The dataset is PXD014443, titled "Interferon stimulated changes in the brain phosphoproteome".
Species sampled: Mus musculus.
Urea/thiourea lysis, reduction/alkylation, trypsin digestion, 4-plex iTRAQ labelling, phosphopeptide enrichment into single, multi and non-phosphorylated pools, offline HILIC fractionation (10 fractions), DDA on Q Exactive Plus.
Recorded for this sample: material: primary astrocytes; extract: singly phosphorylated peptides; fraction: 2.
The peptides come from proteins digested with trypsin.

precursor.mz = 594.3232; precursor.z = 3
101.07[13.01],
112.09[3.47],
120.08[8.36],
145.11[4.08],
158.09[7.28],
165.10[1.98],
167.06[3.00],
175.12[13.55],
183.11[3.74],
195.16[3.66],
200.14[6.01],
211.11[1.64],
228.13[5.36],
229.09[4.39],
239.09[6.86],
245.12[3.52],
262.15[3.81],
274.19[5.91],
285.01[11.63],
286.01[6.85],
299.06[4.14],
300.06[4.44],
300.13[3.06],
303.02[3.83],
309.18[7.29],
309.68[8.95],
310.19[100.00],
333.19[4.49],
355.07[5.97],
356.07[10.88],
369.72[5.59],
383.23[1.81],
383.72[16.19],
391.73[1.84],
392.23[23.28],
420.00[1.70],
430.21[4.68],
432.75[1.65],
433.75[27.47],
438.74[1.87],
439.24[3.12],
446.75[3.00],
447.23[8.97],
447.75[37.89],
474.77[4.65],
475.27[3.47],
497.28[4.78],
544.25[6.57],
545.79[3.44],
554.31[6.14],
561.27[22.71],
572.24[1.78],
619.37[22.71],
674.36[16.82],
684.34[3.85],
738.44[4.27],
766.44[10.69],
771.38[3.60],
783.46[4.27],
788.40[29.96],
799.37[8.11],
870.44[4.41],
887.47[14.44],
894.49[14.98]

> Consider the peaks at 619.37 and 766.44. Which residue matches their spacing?
A difference of 147.07 is observed; it matches phenylalanine (F), residue mass 147.07.

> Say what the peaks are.
175.12,y1 +R
262.15,y2 +S
333.19,y3 +A
447.23,y4 +N
561.27,y5 +N
674.36,y6 +L
788.40,y7 +N
887.47,y8 +V
619.37,b3 +(+144.10)-K(+144.10)SD
310.19,b3 2+
766.44,b4 +F
383.72,b4 2+
894.49,b5 +Q
447.75,b5 2+
497.28,b6 2+ +V
554.31,b7 2+ +N
158.09,y1-NH3
245.12,y2-NH3
430.21,y4-NH3
544.25,y5-NH3
771.38,y7-NH3
870.44,y8-NH3
438.74,b5-H2O 2+
439.24,b5-NH3 2+
545.79,b7-NH3 2+
738.44,a4
200.14,internal-QV-CO
228.13,internal-QV
229.09,internal-NN
300.13,internal-NNA
101.07,imm Q
112.09,imm R-NH3
120.08,imm F
145.11,intact tag

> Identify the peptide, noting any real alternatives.
1) (+144.10)-K(+144.10)SDFQVNLNNASR (0.99)

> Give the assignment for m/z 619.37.
The peak at m/z 619.37 is b3: the first 3 residues (KSD), charge 1+.

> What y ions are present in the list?
y1, y2, y3, y4, y5, y6, y7 and y8.

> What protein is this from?
Catenin delta-1 (Ctnnd1, P30999), residues 846 to 858.